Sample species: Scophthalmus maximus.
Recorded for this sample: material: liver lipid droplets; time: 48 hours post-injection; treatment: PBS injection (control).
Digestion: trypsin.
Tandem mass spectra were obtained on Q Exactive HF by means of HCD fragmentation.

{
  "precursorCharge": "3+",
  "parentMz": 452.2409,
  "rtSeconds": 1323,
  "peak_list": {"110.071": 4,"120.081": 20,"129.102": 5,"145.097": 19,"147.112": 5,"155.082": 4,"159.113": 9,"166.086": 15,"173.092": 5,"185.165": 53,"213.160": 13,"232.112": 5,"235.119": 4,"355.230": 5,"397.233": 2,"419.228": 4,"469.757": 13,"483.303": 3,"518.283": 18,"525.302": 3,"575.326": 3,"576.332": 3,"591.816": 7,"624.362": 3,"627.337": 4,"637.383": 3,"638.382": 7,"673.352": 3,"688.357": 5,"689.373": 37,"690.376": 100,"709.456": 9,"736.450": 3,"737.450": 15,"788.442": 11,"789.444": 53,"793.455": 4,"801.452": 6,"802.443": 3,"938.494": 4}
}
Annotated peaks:
147.11 → y1 +K
688.36 → y6
801.45 → y7 +L
938.49 → y8 +H
469.76 → y8^2
518.28 → y9^2 +P
591.82 → y10^2 +F
627.34 → y11^2 +A
173.09 → b2 +TA
129.10 → y1-18
155.08 → b2-18
145.10 → a2
110.07 → imm(H)
120.08 → imm(F)
Best match: TAFPHLQDAQVK
P(correct): 99%
Molecular formula: C61H95N17O18 | Calculated mass: 1353.7041 Da | Backbone bonds with an ion: 7 of 11